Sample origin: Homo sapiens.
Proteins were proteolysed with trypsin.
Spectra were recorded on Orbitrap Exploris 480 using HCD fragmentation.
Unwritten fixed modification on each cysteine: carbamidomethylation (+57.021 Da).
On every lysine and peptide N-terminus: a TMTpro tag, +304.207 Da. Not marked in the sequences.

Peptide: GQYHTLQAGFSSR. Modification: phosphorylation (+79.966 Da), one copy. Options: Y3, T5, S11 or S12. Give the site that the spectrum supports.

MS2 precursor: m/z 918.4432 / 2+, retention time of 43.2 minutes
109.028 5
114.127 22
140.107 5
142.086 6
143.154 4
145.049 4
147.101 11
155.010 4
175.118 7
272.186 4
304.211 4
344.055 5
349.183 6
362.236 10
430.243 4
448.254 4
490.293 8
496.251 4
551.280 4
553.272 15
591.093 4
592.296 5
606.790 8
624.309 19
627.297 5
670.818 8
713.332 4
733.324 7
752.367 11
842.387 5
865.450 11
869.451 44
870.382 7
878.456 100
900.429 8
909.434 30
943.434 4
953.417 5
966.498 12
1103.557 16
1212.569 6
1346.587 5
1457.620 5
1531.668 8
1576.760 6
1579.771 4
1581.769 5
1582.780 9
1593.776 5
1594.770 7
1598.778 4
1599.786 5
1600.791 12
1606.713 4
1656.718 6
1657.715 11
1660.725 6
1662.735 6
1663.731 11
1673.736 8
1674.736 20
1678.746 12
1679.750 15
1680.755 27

Judged by b4 at 870.382, y9 at 966.498 and y10 at 1103.557, the fit is to Y3 and not to T5. Localization to Y3 is in line with y5 at 553.272, y6 at 624.309 and y10 at 1103.557; localization to S11 is not. Compatible with y5 at 553.272, y6 at 624.309 and y10 at 1103.557: Y3. Not compatible: S12. The site turns out to be Y3: GQY[Phospho]HTLQAGFSSR.

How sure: very high
Peak labels: y1 = 175.118; y3 = 349.183; y4 = 496.251; y5 = 553.272; y6 = 624.309; y7 = 752.367; y8 = 865.450; y9 = 966.498; y10 = 1103.557; y11 = 1346.587; b1 = 362.236; b2 = 490.293; b3 = 733.324; b4 = 870.382; b7 = 1212.569; b7++ = 606.790; b9++ = 670.818; y12-NH3 = 1457.620; b5-H2O = 953.417; a4 = 842.387; p-H3PO4++ = 869.451; p-H2O++ = 909.434